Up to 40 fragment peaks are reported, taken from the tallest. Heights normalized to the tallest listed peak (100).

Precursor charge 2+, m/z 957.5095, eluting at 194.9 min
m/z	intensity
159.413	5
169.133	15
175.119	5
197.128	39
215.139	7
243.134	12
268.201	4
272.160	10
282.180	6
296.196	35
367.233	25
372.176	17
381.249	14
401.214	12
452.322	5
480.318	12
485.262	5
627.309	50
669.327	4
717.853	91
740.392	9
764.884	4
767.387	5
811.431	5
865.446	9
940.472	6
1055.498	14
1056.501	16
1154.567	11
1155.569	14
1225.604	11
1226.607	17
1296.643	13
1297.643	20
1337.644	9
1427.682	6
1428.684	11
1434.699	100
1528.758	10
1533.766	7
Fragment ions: 175.12 = y1, 1337.64 = y12, 669.33 = y12++, 1434.70 = y13, 717.85 = y13++, 1533.77 = y14, 767.39 = y14++, 865.45 = y16++, 282.18 = b3, 381.25 = b4, 480.32 = b5, 452.32 = a5, 296.20 = PVV internal
Best hit: AIPVVPPSSTEALGWSFR, probability 0.90
Formula: C89H136N22O25
Precursor mass error: -0.1 ppm
Observed mass: 1913.004 Da

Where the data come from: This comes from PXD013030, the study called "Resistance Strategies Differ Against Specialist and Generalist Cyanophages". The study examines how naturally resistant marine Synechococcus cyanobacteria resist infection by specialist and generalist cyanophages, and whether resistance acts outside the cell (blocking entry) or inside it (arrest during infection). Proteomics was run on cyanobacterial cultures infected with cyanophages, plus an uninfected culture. Sample conditions: organism: Synechococcus; treatment: cyanophage infection. Digestion of the proteins employed trypsin. Tandem mass spectra were obtained on Q Exactive by means of HCD fragmentation.